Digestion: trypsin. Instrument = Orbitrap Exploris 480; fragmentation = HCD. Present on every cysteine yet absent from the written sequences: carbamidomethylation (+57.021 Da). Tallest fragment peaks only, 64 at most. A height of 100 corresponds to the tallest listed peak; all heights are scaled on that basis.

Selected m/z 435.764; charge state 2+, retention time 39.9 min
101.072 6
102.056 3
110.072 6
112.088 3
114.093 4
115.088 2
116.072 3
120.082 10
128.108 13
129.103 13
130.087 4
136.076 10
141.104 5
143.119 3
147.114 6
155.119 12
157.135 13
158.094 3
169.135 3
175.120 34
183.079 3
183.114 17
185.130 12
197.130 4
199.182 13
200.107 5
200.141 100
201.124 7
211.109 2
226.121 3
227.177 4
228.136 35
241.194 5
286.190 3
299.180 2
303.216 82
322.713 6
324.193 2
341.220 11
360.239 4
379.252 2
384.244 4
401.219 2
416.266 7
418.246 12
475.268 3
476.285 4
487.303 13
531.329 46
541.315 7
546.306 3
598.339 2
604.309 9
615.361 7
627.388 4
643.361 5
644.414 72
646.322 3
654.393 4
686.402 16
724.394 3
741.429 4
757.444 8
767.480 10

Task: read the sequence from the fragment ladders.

The precursor m/z of 435.764 at charge 2+ translates to a neutral mass of 869.513 Da.

Beginning at water plus a proton (19.018), read the y ions from the C-terminus:
y1 175.120: +156.102 = R
y 416.266: +241.146 = a gap that fits L/I + Q (order open)
y 487.303: +71.037 = A
y 615.361: +128.058 = Q
y 686.402: +71.041 = A
y 757.444: +71.042 = A
From the final y ion to the full peptide (MH+): 113.08 = L/I

Together the steps give LAAQA<241.146>R, with each open stretch written as its mass. Leu and Ile weigh the same, so both are written L.

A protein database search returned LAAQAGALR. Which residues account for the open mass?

241.146: GAL, 241.143 by calculation
Peptide mass: 869.508 Da (calculated).

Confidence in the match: confident
Peaks accounted for: 175.120: y1 +R | 416.266: y4 +GAL | 487.303: y5 +A | 615.361: y6 +Q | 686.402: y7 +A | 757.444: y8 +A | 185.130: b2 +LA | 158.094: y1-NH3 | 598.339: y6-NH3 | 157.135: a2 | 101.072: imm. Q | 112.088: imm. R-NH3